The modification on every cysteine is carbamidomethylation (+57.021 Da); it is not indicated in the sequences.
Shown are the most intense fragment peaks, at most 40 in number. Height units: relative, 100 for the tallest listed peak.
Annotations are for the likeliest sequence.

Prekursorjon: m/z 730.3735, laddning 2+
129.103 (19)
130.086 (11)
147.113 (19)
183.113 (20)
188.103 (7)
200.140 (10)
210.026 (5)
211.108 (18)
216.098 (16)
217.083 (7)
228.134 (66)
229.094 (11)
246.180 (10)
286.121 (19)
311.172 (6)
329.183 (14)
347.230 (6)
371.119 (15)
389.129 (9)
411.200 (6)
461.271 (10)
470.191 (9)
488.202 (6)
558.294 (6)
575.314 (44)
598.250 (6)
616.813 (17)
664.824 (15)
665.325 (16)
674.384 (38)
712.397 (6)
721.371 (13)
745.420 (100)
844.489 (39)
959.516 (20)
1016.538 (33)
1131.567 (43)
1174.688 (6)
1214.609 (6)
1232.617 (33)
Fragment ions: 147.113 [y1] | 246.180 [y2] | 347.230 [y3] | 461.271 [y4] | 575.314 [y5] | 674.384 [y6] | 745.420 [y7] | 844.489 [y8] | 959.516 [y9] | 1016.538 [y10] | 1131.567 [y11] | 1232.617 [y12] | 616.813 [y12++] | 228.134 [b2] | 329.183 [b3] | 129.103 [y1-H2O] | 130.086 [y1-NH3] | 558.294 [y5-NH3] | 1214.609 [y12-H2O] | 664.824 [y13-H2O++] | 665.325 [y13-NH3++] | 211.108 [b2-NH3] | 311.172 [b3-H2O] | 598.250 [b6-H2O] | 200.140 [a2] | 721.371 [precursor-H2O++] | 188.103 [int(NT-CO)] | 216.098 [int(NT)] | 217.083 [int(TN[+0.9840])] | 229.094 [int(NN)] | 389.129 [int(TN[+0.9840]GD)]
Putative peptide: LNTN[+0.9840]GDVAVNNTVK
Estimated confidence: very strong, 99%
Precursor error: +0.7 ppm
Explained intensity: 88%
From protein: Gram-negative porin family protein (C7S16_4440, A0AAW9CL64)
Species: Burkholderia thailandensis
Measured neutral mass: 1458.732 Da
Order taken from the database: L1-N2

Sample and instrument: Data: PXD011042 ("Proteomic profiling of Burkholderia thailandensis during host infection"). The study covers Homo sapiens and Burkholderia thailandensis. The sample: extract: total lysate (input); fraction: gel band 10. Cleavage enzyme: trypsin. These spectra were measured on Q Exactive.